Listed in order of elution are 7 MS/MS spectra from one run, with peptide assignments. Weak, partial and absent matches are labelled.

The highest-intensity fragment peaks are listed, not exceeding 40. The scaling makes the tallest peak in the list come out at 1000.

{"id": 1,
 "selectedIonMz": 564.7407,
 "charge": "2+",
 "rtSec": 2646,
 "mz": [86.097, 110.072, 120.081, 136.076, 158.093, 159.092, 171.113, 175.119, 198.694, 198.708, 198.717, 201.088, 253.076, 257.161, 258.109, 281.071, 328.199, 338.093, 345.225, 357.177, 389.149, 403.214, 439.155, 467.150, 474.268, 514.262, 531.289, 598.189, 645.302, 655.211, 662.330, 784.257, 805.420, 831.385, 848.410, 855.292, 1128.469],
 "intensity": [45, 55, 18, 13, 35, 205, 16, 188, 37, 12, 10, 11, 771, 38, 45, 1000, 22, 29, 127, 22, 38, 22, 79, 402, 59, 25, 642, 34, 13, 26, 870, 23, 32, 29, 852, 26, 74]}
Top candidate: C[Pyro-carbamidomethyl]HWMGEAVR
Conf.: 0.75
Other candidates: none
Precursor neutral mass: 1127.467 Da
Matched peaks: {"y1 +R": 175.119, "y3 +AV": 345.225, "y4 +E": 474.268, "y5 +G": 531.289, "y6 +M": 662.330, "y7 +W": 848.410, "b2 +C[Pyro-carbamidomethyl]H": 281.071, "b3 +W": 467.150, "b4 +M": 598.189, "b5 +G": 655.211, "b6 +E": 784.257, "b7 +A": 855.292, "y1-NH3": 158.093, "y2-NH3": 257.161, "y3-NH3": 328.199, "y5-NH3": 514.262, "y6-NH3": 645.302, "y7-NH3": 831.385, "a2": 253.076, "a3": 439.155, "precursor": 1128.469, "internal AV": 171.113, "internal EA": 201.088, "internal GEA": 258.109, "internal GEAV": 357.177, "internal MGEA": 389.149, "immonium H": 110.072, "immonium W": 159.092}

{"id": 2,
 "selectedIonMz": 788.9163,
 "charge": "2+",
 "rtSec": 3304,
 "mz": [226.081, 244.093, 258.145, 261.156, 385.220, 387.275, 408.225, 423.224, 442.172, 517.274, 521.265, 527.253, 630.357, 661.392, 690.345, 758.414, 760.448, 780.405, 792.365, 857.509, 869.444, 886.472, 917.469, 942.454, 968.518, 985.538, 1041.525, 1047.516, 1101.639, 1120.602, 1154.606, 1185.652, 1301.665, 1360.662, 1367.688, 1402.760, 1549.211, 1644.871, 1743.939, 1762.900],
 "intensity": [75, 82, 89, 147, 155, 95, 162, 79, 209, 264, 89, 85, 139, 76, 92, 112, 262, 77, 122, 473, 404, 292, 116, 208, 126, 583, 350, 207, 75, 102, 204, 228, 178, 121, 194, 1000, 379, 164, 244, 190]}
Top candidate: ENFSLVQQLAQNGK selected as M+1
Conf.: 0.99
Other candidates: none
Bonds covered: 7 of 13
Precursor neutral mass: 1575.818 Da (M+1 peak)
Matched peaks: {"y5": 517.274, "y6 +L": 630.357, "y7 +Q": 758.414, "y8 +Q": 886.472, "y9 +V": 985.538, "y11 +SL": 1185.652, "b2 +EN": 244.093, "b6": 690.345, "y8-NH3": 869.444, "y9-NH3": 968.518, "b2-H2O": 226.081, "b9-H2O": 1041.525}

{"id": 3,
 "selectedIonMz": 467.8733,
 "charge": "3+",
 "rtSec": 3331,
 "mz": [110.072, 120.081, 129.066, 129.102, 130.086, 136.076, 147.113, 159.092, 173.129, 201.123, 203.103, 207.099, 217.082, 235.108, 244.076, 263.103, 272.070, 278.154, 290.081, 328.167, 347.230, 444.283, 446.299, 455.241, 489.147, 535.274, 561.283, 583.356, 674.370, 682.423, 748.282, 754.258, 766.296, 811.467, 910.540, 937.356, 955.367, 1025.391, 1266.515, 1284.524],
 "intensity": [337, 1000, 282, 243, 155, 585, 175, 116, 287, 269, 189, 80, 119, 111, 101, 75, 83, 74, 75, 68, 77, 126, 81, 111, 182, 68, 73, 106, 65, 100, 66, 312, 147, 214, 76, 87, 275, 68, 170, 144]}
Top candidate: VETVGDDIAWMK and a calcium ion in place of two protons (+37.947 Da), position not fixed by the fragments
Conf.: 0.40
Other candidates: none
Precursor neutral mass: 1400.598 Da
Matched peaks: {"y1 +K": 147.113, "y2 +M": 278.154, "y4 +AW": 535.274, "b7": 754.258, "y1-H2O": 129.102, "y1-NH3": 130.086, "y8-H2O": 955.367, "y11-H2O": 1284.524, "a2": 201.123, "immonium W": 159.092}

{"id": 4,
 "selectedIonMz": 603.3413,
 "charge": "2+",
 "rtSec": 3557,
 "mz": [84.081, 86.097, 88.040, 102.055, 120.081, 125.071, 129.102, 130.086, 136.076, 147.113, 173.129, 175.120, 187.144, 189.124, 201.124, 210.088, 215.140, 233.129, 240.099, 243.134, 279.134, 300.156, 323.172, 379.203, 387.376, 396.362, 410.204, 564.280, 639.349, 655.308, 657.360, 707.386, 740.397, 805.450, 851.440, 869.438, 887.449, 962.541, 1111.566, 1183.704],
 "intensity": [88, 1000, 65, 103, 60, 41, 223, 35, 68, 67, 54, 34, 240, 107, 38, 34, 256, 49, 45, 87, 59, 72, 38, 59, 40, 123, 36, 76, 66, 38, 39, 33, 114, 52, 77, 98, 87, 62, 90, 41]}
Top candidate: LEGVVDLVTMK selected as M+2
Conf.: 0.75
Other candidates: none
Precursor neutral mass: 1204.668 Da (M+2 peak)
Matched peaks: {"y1 +K": 147.113, "y3 +TM": 379.203, "y7": 805.450, "b2 +LE": 243.134, "b3 +G": 300.156, "y1-H2O": 129.102, "y1-NH3": 130.086, "a2": 215.140, "internal VT-CO": 173.129, "internal VT": 201.124, "immonium K-NH3": 84.081, "immonium L/I": 86.097, "immonium D": 88.040, "immonium E": 102.055}

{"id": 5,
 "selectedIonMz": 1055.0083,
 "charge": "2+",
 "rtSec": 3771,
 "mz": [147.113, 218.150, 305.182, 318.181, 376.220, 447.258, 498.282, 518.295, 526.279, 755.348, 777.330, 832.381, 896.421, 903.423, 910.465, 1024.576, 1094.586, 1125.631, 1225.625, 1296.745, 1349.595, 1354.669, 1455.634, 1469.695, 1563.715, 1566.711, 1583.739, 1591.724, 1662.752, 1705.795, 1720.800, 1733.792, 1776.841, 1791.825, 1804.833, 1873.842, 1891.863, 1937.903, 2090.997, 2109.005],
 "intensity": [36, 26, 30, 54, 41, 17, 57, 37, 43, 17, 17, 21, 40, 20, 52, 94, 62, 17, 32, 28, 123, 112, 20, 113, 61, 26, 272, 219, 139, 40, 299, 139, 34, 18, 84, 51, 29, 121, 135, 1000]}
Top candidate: GIFAHNDEMALGAIEAAASAK with a sodium ion in place of a proton (+21.982 Da) (unlocalised)
Conf.: 0.90
Other candidates: none
Precursor neutral mass: 2108.002 Da
Matched peaks: {"y1 +K": 147.113, "y2 +A": 218.150, "y3 +S": 305.182, "y4 +A": 376.220, "y5 +A": 447.258, "y6 +A": 518.295, "y10": 910.465, "y12 +AL": 1094.586, "y13 +M": 1225.625, "y14 +E": 1354.669, "y15 +D": 1469.695, "y16 +N": 1583.739, "y17 +H": 1720.800, "y18 +A": 1791.825, "y18^2+": 896.421, "b3 +GIF": 318.181, "b5 +AH": 526.279, "b7 +ND": 755.348, "b15": 1591.724, "b16 +A": 1662.752, "b17 +A": 1733.792, "b18 +A": 1804.833, "b19 +S": 1891.863, "y16-NH3": 1566.711, "b19-H2O": 1873.842, "a5": 498.282, "a17": 1705.795, "a18": 1776.841, "precursor": 2109.005}

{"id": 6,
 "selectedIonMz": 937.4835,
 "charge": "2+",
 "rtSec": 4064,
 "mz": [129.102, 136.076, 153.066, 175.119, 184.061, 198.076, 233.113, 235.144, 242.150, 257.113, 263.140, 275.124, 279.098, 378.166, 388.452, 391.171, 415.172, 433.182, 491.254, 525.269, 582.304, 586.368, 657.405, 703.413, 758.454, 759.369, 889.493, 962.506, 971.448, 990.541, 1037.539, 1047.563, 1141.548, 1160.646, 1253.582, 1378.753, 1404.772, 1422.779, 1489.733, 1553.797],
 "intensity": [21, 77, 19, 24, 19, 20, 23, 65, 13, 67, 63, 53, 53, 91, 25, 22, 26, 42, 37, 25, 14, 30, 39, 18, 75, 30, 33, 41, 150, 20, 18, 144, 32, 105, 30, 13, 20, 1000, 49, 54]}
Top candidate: YDVIIQGIPDSFGYASK selected as M+1
Conf.: 0.80
Other candidates: none
Precursor neutral mass: 1872.952 Da (M+1 peak)
Matched peaks: {"y5": 525.269, "y7 +SF": 759.369, "y9 +PD": 971.448, "y11 +GI": 1141.548, "b2 +YD": 279.098, "b3 +V": 378.166, "b4 +I": 491.254, "y1-H2O": 129.102, "immonium Y": 136.076}

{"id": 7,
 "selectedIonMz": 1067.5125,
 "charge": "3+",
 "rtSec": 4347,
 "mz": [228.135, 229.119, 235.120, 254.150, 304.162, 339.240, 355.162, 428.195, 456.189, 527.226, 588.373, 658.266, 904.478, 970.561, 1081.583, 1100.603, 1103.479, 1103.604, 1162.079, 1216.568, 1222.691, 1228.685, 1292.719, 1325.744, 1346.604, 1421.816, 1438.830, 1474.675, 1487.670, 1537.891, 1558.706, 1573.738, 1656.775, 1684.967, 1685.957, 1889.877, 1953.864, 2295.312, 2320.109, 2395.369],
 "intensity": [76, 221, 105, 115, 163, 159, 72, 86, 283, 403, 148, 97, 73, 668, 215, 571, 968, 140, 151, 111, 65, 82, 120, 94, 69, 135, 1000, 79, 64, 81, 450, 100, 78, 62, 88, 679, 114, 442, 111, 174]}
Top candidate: DIATDDFTPVGIPHM[Oxidation]VQEIPYNYFDER selected as M+2
Conf.: 0.60
Other candidates: none
Precursor neutral mass: 3199.516 Da (M+2 peak)
Matched peaks: {"y2 +ER": 304.162, "y8": 1103.479, "y9 +I": 1216.568, "y15": 1953.864, "y19": 2320.109, "b2 +DI": 229.119, "y15-CH4SO": 1889.877}

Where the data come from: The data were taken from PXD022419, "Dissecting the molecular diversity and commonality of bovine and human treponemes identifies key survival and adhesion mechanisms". The sample: organism: Treponema phagedenis; material: cell pellet. The proteins underwent trypsin digestion. The experiment used Q Exactive as its mass spectrometer.